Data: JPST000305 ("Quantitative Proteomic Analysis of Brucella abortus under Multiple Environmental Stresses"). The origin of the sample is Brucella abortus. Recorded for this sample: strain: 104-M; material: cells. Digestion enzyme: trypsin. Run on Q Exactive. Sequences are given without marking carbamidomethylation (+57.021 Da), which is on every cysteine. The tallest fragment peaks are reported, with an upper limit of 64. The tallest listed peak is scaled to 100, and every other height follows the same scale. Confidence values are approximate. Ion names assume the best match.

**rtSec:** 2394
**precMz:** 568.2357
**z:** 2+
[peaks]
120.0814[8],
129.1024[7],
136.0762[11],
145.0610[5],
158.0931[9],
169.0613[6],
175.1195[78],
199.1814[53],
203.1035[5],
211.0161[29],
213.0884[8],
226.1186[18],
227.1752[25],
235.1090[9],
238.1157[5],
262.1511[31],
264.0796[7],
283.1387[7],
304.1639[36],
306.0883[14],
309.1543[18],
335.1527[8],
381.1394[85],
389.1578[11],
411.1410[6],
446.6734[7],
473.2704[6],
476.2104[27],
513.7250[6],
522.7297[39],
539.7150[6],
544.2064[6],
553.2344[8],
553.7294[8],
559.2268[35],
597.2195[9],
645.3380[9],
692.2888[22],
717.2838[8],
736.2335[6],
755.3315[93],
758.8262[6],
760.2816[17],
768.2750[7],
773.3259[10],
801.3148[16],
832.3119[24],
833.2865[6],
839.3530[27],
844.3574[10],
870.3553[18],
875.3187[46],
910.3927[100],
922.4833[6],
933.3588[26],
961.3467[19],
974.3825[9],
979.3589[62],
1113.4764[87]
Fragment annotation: y1 = 175.12; y2 = 335.15; y5 = 755.33; y6²⁺ = 446.67; y8²⁺ = 539.72; b2 = 145.06; b4 = 381.14; b5 = 544.21; b7 = 801.31; b8 = 961.35; y1-NH3 = 158.09; y3-NH3 = 389.16; y6-NH3 = 875.32; y7-NH3 = 974.38; b3-H2O = 226.12; a7 = 773.33; a8 = 933.36; parent-H2O²⁺ = 559.23; imm. Y = 136.08
Candidate sequences:
1. GSVDYWACR, carrying a sodium ion in place of a proton (+21.982 Da) at an undetermined site - highly likely, 90%
Observed mass: 1134.457 Da